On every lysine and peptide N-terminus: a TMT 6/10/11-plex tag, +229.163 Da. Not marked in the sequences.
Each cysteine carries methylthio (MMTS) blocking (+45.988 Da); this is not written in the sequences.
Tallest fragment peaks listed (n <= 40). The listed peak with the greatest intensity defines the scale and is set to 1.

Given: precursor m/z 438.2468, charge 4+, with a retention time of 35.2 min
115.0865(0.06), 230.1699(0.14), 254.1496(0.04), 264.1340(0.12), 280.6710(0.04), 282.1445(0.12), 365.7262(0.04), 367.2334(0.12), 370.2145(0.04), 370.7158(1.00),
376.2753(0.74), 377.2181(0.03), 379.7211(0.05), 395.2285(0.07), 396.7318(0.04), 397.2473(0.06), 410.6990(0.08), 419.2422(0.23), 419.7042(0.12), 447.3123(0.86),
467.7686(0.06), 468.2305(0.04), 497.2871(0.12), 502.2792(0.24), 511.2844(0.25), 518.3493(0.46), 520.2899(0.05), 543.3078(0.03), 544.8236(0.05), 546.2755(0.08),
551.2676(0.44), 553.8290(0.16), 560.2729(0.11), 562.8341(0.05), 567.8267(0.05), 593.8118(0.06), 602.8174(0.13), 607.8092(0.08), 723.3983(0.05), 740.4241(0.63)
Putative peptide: SRSPT(ph)PPSIAAK [0.60]; alternatively SRS(ph)PTPPSIAAK [0.25]; alternatively S(ph)RSPTPPSIAAK [0.10]
Localization is not certain.
From protein: Titin (Ttn, A2ASS6)
Protein positions: 262-273
Protein's organism: Mus musculus
Observed mass: 1748.958 Da
Assignments for the first candidate:
230.1699  whole tag
264.1340  int. PPS-H2O
280.6710  b3²⁺
282.1445  int. PPS
370.7158  b5-H3PO4²⁺
376.2753  y1
395.2285  int. PPSI
410.6990  b5-H2O²⁺
419.2422  b6-H3PO4²⁺
419.7042  b5²⁺
447.3123  y2
467.7686  b7-H3PO4²⁺
468.2305  b6²⁺
511.2844  b8-H3PO4²⁺
518.3493  y3
543.3078  b3-NH3
551.2676  b8-H2O²⁺
560.2729  b8²⁺
567.8267  b9-H3PO4²⁺
607.8092  b9-H2O²⁺
740.4241  b5-H3PO4

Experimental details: Origin (species): Mus musculus. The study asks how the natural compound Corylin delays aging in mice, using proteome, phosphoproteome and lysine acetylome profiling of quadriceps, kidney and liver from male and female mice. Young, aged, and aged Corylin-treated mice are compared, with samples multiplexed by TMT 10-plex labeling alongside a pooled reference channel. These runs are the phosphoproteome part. Sample details: strain: C57BL/6J; material: quadriceps muscle; extract: TiO2 phosphopeptide enrichment (acetyl-lysine flow-through); sex: male; mixed groups: young, aged, aged + Corylin, pooled reference. enzyme=trypsin. Data were collected on Orbitrap Fusion Lumos.